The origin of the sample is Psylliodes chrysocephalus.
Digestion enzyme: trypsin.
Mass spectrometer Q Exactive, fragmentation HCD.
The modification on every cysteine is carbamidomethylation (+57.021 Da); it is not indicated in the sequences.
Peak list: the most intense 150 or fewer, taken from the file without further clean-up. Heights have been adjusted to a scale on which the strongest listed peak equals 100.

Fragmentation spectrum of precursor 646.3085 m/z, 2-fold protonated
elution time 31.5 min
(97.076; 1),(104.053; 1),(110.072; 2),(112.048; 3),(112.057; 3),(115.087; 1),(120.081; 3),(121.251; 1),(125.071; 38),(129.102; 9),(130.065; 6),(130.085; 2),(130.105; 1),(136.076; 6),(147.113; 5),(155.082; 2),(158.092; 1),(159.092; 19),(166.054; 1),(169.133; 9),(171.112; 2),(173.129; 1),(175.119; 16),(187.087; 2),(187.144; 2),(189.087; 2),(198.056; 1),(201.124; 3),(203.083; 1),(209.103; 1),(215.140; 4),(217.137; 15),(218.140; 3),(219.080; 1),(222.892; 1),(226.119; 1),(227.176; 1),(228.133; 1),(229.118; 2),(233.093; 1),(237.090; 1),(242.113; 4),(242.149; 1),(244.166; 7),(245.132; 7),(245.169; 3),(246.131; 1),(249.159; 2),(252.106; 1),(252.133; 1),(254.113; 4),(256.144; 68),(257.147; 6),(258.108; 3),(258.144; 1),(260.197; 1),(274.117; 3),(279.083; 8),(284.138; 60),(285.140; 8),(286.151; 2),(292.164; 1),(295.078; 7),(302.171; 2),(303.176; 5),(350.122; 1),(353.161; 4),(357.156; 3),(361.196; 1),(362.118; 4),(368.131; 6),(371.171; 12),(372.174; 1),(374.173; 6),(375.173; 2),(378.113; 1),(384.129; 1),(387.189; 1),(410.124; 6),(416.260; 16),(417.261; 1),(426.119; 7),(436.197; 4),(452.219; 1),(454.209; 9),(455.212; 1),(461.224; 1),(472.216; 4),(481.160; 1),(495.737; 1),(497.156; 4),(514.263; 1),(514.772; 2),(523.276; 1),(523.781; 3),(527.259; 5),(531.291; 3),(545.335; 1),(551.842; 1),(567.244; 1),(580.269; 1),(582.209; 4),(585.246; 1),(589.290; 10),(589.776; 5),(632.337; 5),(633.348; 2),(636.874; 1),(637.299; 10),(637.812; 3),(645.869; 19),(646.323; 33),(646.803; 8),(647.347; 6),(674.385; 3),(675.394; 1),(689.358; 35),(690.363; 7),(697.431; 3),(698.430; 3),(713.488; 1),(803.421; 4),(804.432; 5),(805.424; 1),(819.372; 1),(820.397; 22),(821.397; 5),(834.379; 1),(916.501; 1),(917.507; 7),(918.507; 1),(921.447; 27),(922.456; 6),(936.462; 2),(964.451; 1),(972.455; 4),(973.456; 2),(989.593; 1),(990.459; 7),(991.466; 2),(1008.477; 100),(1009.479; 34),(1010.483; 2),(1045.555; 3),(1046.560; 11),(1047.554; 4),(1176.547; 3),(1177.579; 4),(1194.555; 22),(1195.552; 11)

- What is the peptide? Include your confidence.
  PWSTMGTDIQR (very high)

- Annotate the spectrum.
  104.053 M immonium, 158.092 y1-NH3, 159.092 W immonium, 175.119 y1, 189.087 internal-ST, 201.124 internal-DI-CO, 229.118 internal-DI, 233.093 internal-TM, 242.149 internal-IQ, 256.144 a2, 257.147 a2 M+1, 274.117 internal-WS, 284.138 b2, 285.140 b2 M+1, 286.151 y2-NH3, 303.176 y2, 353.161 b3-H2O, 371.171 b3, 372.174 b3 M+1, 387.189 internal-GTDI, 416.260 y3, 417.261 y3 M+1, 452.219 y8-H2O^2, 454.209 b4-H2O, 455.212 b4-H2O M+1, 461.224 y8^2, 472.216 b4, 495.737 y9-H2O^2, 514.263 y4-NH3, 531.291 y4, 585.246 b5-H2O, 632.337 y5, 637.299 prec-H2O^2, 689.358 y6, 690.363 y6 M+1, 820.397 y7, 821.397 y7 M+1, 921.447 y8, 922.456 y8 M+1, 990.459 y9-H2O, 991.466 y9-H2O M+1, 1008.477 y9, 1009.479 y9 M+1, 1010.483 y9 M+2, 1176.547 y10-H2O, 1194.555 y10, 1195.552 y10 M+1

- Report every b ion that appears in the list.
  b2, b3 and b4.